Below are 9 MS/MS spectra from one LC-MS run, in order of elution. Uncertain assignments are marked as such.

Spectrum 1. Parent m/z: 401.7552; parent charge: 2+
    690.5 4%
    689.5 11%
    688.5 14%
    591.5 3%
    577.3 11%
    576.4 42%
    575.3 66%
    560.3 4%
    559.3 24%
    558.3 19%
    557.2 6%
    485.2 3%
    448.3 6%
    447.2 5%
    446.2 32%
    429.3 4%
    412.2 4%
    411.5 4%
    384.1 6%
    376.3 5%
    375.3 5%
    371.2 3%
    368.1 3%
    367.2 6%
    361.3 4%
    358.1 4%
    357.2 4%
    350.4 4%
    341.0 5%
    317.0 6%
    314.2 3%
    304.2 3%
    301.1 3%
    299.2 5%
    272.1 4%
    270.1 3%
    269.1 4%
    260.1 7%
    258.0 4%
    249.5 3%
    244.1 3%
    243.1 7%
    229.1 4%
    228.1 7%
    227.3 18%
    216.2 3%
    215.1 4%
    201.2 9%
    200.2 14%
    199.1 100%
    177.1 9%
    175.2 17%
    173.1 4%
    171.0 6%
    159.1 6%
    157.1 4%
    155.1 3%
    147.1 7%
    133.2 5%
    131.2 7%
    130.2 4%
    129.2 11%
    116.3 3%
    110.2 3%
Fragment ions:
* 147.1 = y(1) +K
* 260.1 = y(2) +I
* 361.3 = y(3) +T
* 448.3 = y(4) +S
* 576.4 = y(5) +Q
* 227.3 = b(2) +LI
* 129.2 = y(1)-H2O
* 243.1 = y(2)-NH3
* 558.3 = y(5)-H2O
* 559.3 = y(5)-NH3
* 199.1 = a(2)
* 560.3 = y(5)-NH3 isotope
* 577.3 = y(5) isotope
Proposed peptide: LIQSTIK
Confidence in the match: high, 95%
Also possible: -
Mass error: -0.2 ppm
Bonds covered: 5 of 6
Observed mass: 801.496 Da

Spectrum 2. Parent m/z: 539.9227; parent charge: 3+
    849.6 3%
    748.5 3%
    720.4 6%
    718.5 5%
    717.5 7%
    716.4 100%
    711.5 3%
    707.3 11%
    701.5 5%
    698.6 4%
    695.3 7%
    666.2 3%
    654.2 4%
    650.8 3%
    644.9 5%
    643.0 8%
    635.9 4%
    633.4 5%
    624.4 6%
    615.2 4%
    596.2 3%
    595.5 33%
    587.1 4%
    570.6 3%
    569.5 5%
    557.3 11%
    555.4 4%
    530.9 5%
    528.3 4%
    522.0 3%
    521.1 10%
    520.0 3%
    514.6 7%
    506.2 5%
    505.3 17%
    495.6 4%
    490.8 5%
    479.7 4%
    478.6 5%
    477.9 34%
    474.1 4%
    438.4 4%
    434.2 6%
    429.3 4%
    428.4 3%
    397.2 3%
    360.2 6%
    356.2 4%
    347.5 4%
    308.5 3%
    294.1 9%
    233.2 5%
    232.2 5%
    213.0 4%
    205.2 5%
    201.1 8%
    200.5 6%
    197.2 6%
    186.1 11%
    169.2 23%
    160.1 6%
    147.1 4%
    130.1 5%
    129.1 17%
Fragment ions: none
Proposed peptide: not identified
Observed mass: 1616.746 Da

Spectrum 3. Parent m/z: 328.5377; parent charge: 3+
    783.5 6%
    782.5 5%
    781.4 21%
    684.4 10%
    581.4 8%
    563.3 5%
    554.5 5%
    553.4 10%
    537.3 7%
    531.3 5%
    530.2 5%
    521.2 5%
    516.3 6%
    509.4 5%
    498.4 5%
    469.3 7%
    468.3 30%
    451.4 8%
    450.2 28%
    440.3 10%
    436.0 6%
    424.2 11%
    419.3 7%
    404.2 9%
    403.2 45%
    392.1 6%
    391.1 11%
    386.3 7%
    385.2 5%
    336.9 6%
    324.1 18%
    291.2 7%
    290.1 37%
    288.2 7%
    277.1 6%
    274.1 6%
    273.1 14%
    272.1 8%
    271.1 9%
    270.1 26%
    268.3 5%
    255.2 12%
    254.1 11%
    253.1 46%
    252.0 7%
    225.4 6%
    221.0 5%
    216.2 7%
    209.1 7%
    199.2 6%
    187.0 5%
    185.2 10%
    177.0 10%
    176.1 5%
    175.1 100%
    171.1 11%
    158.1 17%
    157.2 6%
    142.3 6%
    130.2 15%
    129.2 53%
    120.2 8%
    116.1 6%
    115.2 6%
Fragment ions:
* 175.1 = y(1) +R
* 290.1 = y(2) +D
* 403.2 = y(3) +I
* 516.3 = y(4) +L
* 270.1 = b(2) +IR
* 468.3 = b(4) +PT
* 581.4 = b(5) +L
* 158.1 = y(1)-NH3
* 273.1 = y(2)-NH3
* 385.2 = y(3)-H2O
* 253.1 = b(2)-NH3
* 450.2 = b(4)-H2O
* 563.3 = b(5)-H2O
* 404.2 = y(3) isotope
* 451.4 = b(4)-H2O isotope
* 469.3 = b(4) isotope
Proposed peptide: IRPTLIDR
Confidence in the match: high, 95%
Also possible: -
Mass error: -1.1 ppm
Bonds covered: 5 of 7
Observed mass: 982.591 Da

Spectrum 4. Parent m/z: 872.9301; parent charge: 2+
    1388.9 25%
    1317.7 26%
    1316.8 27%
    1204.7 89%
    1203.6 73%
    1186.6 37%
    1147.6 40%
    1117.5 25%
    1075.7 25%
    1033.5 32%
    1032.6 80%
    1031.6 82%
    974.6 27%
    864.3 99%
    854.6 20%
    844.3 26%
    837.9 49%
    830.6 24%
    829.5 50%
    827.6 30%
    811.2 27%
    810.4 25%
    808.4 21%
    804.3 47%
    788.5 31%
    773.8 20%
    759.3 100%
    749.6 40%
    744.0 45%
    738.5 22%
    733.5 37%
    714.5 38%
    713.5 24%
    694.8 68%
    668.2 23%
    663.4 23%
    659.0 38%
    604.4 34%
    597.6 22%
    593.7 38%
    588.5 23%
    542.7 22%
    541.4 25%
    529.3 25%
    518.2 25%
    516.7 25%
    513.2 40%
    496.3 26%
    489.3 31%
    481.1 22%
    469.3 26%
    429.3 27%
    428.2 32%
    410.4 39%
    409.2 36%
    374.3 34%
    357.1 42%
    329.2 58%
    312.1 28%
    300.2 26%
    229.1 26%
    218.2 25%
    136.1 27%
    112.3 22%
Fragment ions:
* 218.2 = y(2) +AK
* 374.3 = y(3) +R
* 489.3 = y(4) +D
* 604.4 = y(5) +D
* 733.5 = y(6) +E
* 974.6 = y(9) +GLA
* 1031.6 = y(10) +G
* 1203.6 = y(12) +GD
* 1316.8 = y(13) +L
* 659.0 = y(13)++
* 759.3 = y(15)++ +EA
* 844.3 = y(17)++ +AV
* 357.1 = b(4)
* 428.2 = b(5) +A
* 541.4 = b(6) +L
* 713.5 = b(8) +GD
* 827.6 = b(10) +GG
* 410.4 = b(5)-H2O
* 329.2 = a(4)
* 1317.7 = y(13) isotope
Proposed peptide: GAVEALGDGGLAEDDRAK isolated at M+1
Confidence in the match: high, 90%
Also possible: -
Bonds covered: 13 of 17
Observed mass: 1743.846 Da (M+1 peak)

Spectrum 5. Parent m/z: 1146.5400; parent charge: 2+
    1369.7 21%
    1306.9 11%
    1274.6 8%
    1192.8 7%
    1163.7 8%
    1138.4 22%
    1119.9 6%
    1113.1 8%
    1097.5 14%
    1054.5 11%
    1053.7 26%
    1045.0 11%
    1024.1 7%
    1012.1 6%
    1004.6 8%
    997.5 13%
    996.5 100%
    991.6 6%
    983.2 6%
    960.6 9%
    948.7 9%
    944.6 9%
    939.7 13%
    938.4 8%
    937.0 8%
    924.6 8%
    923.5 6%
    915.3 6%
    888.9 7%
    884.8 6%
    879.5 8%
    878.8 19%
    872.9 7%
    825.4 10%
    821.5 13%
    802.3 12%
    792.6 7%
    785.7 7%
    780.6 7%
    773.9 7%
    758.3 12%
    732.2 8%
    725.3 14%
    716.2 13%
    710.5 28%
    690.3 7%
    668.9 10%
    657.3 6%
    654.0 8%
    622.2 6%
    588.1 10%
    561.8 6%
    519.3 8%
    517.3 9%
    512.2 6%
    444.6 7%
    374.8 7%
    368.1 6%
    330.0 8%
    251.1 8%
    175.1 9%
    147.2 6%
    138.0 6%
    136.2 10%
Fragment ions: none
Proposed peptide: not identified
Observed mass: 2291.065 Da

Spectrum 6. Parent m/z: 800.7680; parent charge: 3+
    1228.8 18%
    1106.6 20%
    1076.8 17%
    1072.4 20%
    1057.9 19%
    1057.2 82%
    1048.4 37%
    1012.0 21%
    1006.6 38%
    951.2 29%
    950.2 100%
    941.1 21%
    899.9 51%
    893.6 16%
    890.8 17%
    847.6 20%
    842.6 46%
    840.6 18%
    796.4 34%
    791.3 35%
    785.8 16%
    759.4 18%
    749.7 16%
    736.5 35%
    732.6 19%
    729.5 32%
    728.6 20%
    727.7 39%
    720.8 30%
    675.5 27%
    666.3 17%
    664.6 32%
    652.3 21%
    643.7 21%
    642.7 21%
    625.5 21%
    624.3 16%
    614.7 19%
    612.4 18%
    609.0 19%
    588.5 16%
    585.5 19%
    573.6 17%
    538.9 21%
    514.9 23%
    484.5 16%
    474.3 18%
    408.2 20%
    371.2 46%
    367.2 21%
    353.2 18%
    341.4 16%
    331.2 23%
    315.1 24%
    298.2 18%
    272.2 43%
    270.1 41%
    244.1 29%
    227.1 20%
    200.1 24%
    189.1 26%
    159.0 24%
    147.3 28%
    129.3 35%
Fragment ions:
* 147.3 = y(1) +K
* 315.1 = y(3) +PA
* 666.3 = y(6) +TLH
* 1076.8 = y(10)
* 538.9 = y(10)++
* 624.3 = y(12)++ +GN
* 736.5 = y(14)++ +HS
* 899.9 = y(18)++
* 950.2 = y(19)++ +T
* 1006.6 = y(20)++ +L
* 1057.2 = y(21)++ +T
* 1106.6 = y(22)++ +V
* 189.1 = b(2) +TS
* 129.3 = y(1)-H2O
* 200.1 = y(2)-H2O
* 298.2 = y(3)-NH3
* 270.1 = b(3)-H2O
* 371.2 = b(4)-H2O
* 474.3 = a(5)
Proposed peptide: TSVTLTGIGVHSGNPAEITLHPAK
Confidence in the match: very high, 99%
Also possible: -
Mass error: +0.5 ppm
Bonds covered: 11 of 23
Observed mass: 2399.282 Da

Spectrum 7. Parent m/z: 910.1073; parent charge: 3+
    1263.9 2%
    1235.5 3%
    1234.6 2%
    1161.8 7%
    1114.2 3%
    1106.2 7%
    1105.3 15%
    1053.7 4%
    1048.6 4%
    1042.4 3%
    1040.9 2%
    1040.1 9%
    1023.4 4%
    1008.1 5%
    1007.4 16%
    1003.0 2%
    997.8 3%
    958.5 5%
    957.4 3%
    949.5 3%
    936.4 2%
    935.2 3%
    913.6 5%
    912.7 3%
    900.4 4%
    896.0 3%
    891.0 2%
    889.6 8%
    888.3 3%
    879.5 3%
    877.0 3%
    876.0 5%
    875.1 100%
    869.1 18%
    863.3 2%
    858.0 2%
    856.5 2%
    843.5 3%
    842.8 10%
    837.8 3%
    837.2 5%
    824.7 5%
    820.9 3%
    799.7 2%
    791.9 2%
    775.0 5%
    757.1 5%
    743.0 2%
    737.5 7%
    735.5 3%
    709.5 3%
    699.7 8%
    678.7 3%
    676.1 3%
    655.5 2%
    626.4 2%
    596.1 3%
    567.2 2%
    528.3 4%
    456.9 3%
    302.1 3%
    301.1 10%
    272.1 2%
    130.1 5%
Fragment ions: none
Proposed peptide: no reliable match
Observed mass: 2727.300 Da

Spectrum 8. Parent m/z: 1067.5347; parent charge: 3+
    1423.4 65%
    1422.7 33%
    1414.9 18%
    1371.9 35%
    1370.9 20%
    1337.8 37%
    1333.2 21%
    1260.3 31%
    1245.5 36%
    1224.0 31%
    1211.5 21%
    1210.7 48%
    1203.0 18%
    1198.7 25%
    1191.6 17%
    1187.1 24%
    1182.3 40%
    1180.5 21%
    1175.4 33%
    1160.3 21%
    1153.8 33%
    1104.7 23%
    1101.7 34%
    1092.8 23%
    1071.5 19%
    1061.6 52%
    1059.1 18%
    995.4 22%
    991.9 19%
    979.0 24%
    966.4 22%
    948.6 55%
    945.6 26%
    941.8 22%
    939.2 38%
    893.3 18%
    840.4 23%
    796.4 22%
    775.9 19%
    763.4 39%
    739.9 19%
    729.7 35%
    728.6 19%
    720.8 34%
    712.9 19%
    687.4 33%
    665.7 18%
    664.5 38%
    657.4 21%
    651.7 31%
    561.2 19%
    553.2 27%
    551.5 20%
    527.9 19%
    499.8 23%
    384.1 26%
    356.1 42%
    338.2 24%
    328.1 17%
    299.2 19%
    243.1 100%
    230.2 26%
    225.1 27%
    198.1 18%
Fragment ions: none
Proposed peptide: unknown
Observed mass: 3199.582 Da

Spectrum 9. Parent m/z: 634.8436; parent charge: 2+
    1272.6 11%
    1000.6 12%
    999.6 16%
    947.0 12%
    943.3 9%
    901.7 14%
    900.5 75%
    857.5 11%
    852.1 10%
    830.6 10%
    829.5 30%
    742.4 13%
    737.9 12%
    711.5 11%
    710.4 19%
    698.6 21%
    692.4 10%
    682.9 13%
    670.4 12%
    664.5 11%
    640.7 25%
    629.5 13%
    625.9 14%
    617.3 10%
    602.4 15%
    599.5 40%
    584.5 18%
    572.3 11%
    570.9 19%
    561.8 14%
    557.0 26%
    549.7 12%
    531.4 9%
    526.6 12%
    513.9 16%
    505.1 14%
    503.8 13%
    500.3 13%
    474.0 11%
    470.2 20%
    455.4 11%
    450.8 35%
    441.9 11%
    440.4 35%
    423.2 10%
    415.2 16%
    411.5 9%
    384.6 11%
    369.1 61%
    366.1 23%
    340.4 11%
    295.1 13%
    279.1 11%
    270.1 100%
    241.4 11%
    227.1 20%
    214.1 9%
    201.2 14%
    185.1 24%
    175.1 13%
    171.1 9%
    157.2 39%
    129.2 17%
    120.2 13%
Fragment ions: none
Proposed peptide: none found
Observed mass: 1267.673 Da

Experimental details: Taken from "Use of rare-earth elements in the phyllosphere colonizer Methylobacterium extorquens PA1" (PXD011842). Material from Methylorubrum extorquens PA1 was analysed. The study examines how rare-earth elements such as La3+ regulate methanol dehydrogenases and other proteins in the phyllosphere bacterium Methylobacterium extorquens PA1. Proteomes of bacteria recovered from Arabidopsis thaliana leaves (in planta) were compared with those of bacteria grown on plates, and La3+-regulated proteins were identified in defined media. Conditions of this sample: strain: PA1; material: bacterial cells. Proteins were digested with trypsin. MS/MS on Orbitrap Fusion, fragmentation by HCD. MS2 resolution: low (0.5 m/z tolerance).